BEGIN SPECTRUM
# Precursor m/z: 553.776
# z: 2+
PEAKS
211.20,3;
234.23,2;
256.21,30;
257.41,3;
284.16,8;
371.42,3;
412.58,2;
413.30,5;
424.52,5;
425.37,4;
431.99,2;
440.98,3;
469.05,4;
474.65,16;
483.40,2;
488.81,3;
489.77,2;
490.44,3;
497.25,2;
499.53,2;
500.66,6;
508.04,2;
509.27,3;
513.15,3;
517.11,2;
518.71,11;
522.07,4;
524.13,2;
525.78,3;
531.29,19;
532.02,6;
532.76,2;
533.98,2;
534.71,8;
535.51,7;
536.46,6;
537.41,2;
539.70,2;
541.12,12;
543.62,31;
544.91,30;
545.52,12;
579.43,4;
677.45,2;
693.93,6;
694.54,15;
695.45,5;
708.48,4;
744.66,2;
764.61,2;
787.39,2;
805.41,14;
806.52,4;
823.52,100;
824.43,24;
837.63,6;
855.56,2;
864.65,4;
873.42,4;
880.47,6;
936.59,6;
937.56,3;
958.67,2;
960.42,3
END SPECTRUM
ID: [Carbamidomethyl]-LIEYC[Carbamidomethyl]HSK
ID confidence: moderate, 75%
Neutral mass: 1105.537 Da
Fragment annotation: y2 at 234.23; y3 at 371.42; y4 at 531.29; y5 at 694.54; y6 at 823.52; y7 at 936.59; b2 at 284.16; b3 at 413.30; b6 at 873.42; b7 at 960.42; y6-H2O at 805.41; a2 at 256.21; prec-H2O(2+) at 544.91; y5 isotope at 695.45; y6-H2O isotope at 806.52; y6 isotope at 824.43; y7 isotope at 937.56

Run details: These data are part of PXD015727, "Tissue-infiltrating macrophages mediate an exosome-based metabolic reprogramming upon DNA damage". The sample was taken from Mus musculus. Conditions of this sample: run type: fraction series; material: bone marrow-derived macrophage conditioned medium; medium: serum-free medium; time: 24 hours culture; extract: SDS-PAGE gel slices, in-gel trypsin digest. Enzyme used for proteolysis: trypsin. The instrument in this experiment was LTQ Orbitrap. MS2 resolution: low (0.5 m/z tolerance).